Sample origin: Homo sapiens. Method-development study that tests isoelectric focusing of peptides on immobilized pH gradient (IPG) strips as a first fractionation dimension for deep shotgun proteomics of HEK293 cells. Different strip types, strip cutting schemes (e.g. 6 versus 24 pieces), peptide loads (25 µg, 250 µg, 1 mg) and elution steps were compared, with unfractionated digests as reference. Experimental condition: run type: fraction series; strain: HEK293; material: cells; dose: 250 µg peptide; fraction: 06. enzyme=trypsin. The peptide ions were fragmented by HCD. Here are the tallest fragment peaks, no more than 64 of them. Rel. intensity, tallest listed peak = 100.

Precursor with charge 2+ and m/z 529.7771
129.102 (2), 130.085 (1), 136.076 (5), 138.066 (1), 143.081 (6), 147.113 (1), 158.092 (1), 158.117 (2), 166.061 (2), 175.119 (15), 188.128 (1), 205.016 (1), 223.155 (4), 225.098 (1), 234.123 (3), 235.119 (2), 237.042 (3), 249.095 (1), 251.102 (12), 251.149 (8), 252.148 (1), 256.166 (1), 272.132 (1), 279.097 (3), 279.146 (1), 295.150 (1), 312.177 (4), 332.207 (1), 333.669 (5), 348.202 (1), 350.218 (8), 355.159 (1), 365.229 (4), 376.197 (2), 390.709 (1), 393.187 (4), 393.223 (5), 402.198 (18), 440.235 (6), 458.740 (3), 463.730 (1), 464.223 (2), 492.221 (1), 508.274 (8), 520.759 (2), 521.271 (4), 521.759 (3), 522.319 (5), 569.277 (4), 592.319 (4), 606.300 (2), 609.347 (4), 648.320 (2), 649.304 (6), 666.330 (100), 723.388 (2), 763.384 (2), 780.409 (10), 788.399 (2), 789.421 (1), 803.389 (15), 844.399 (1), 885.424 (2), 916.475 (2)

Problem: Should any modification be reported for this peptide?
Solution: Yes. What should be reported: carbamylation on the N-terminus.

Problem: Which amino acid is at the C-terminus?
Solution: R, arginine.

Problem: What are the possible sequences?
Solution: (carb)-VLHPEQHR (prob. 0.99)

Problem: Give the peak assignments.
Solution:
| m/z | ion |
|---|---|
| 143.081 | b(1) |
| 158.092 | y(1)-NH3 |
| 175.119 | y(1) |
| 223.155 | internal-LH-CO |
| 235.119 | internal-HP |
| 251.149 | internal-LH |
| 256.166 | b(2) |
| 295.150 | y(2)-NH3 |
| 312.177 | y(2) |
| 333.669 | y(5) 2+ |
| 348.202 | internal-LHP |
| 355.159 | internal-PEQ |
| 365.229 | a(3) |
| 393.223 | b(3) |
| 402.198 | y(6) 2+ |
| 440.235 | y(3) |
| 458.740 | y(7) 2+ |
| 492.221 | internal-HPEQ |
| 569.277 | y(4) |
| 648.320 | y(5)-H2O |
| 649.304 | y(5)-NH3 |
| 666.330 | y(5) |
| 803.389 | y(6) |
| 916.475 | y(7) |

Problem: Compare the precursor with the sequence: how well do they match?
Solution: Calc. m/z 529.7781, error -2.0 ppm.

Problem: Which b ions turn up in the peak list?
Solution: b1, b2 and b3.

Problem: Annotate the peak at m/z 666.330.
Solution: For m/z 666.330, the assignment is y(5): the last 5 residues (PEQHR), charge 1+.